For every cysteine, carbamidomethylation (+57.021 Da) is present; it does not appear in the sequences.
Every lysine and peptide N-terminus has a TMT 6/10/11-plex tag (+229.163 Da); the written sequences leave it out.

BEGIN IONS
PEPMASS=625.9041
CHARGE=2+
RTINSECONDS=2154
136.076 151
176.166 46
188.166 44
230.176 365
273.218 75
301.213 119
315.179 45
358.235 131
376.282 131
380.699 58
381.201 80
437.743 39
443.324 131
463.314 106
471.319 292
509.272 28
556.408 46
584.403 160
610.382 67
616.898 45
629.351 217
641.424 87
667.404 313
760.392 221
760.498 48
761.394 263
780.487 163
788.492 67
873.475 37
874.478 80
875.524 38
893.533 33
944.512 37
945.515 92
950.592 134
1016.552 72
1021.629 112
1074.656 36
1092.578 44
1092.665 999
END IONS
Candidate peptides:
1. AGLIGFSK: 99%
Elemental formula: C53[13C]8H101N11[15N]2O14
Theoretical neutral mass: 1249.7800 Da
Mass error: +10.9 ppm
Matched intensity: 41%
Backbone bonds with an ion: 7 of 7
Fragment annotation:
y4: 667.404
b3: 471.319
y5: 780.487
b4: 584.403
y7: 950.592
a3: 443.324
b2: 358.235
y1: 376.282
b1: 301.213
y2: 463.314
b5: 641.424
a1: 273.218
y3: 610.382
b6: 788.492
a6: 760.498
a4: 556.408
precursor-H2O++: 616.898
b7: 875.524

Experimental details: Derived from Escherichia coli. Sample details: strain: DH5-alpha; material: cell lysate digest; medium: LB broth. The peptides result from digestion with trypsin. For these measurements the instrument was Orbitrap Fusion and fragmentation was done by HCD.